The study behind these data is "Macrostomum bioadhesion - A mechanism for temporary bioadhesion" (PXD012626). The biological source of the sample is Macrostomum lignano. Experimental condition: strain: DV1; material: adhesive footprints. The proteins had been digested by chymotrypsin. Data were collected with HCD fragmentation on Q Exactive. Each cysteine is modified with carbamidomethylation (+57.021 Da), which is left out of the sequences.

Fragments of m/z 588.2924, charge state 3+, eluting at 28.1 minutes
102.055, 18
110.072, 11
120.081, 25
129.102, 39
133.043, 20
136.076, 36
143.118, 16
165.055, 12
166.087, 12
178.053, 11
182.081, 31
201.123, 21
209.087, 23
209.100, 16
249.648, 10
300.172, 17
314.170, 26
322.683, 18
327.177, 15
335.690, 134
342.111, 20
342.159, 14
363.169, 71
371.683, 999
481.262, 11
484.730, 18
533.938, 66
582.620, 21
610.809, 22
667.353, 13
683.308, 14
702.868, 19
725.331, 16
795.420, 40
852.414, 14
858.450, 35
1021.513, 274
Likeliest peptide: RNAREDPELRIACY
P(correct): 0.90
Formula: C73H119N25O24S
Calculated monoisotopic mass: 1761.8581 Da
Precursor mass error: -1.5 ppm
Explained intensity: 76%
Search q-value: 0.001
Ions assigned: imm. E (102.055) | imm. C(cam) (133.043) | imm. Y (136.076) | y1 (182.081) | b4^2 (249.648) | b5^2 (314.170) | y2 (342.111) | b6-NH3^2 (363.169) | b6^2 (371.683) | b4-NH3 (481.262) | b8^2 (484.730) | prec-NH3^3 (582.620) | b10-NH3^2 (610.809) | b11-NH3^2 (667.353) | b12-NH3^2 (702.868) | b6-NH3 (725.331) | y6 (795.420) | y8 (1021.513)